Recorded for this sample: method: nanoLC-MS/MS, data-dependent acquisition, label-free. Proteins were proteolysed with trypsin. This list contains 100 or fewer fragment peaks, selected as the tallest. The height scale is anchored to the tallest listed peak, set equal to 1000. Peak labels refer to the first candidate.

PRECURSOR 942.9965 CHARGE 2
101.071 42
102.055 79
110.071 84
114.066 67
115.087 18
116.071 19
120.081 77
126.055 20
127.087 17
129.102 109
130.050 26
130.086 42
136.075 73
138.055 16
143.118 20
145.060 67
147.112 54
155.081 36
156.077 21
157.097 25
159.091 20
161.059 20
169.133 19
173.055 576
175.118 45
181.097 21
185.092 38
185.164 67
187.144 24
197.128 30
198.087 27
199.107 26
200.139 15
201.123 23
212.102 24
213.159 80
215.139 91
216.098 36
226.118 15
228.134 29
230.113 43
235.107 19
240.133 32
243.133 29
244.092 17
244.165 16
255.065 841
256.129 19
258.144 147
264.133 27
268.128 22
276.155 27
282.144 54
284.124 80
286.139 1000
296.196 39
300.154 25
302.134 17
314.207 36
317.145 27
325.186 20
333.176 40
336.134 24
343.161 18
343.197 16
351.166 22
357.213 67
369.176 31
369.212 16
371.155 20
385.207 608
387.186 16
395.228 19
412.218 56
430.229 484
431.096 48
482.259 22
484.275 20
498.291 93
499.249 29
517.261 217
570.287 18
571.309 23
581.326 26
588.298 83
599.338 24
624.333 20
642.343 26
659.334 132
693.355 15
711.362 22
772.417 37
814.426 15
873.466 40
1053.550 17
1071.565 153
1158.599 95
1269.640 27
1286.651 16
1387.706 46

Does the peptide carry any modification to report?
Yes, list carbamylation on the N-terminus.

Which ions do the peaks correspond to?
b2: 286.139
b3: 385.207
b1: 173.055
y4: 430.229
y5: 517.261
y11: 1071.565
a2: 258.144
y7: 659.334
y1-H2O: 129.102
y12: 1158.599
b4: 498.291
LT internal: 215.139
y6: 588.298
PGE internal: 284.124
IV internal: 213.159
immonium E: 102.055
IV-CO internal: 185.164
a1: 145.060
a3: 357.213
y4-H2O: 412.218
y1: 147.112
PTT-H2O internal: 282.144
y14: 1387.706
TQ internal: 230.113
y1-NH3: 130.086
immonium Q: 101.071
y3: 333.176
y9: 873.466
VLT-H2O internal: 296.196
SP internal: 185.092
y8: 772.417
VLT internal: 314.207
QS internal: 216.098
PG internal: 155.081
LT-H2O internal: 197.128
y5-H2O: 499.249
TQS internal: 317.145
y2: 276.155
QS-H2O internal: 198.087
y13-NH3: 1269.640
PT internal: 199.107
b5-H2O: 581.326
SP-CO internal: 157.097
PTT internal: 300.154
b5: 599.338
TQ-H2O internal: 212.102
LT-CO internal: 187.144
b2-H2O: 268.128
PT-H2O internal: 181.097
SPGE internal: 371.155
PTTIA internal: 484.275
LTQ-H2O internal: 325.186
ASP internal: 256.129
y6-H2O: 570.287
PG-CO internal: 127.087
y11-H2O: 1053.550
LTQ internal: 343.197
y13: 1286.651
SPTT internal: 387.186
b7: 814.426

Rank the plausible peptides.
[+43.0058]-EIVLTQSPTTIAASPGEK, probability 90%

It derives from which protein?
Ig-like domain-containing protein (A0ABK0LTR0), residues 1 to 18.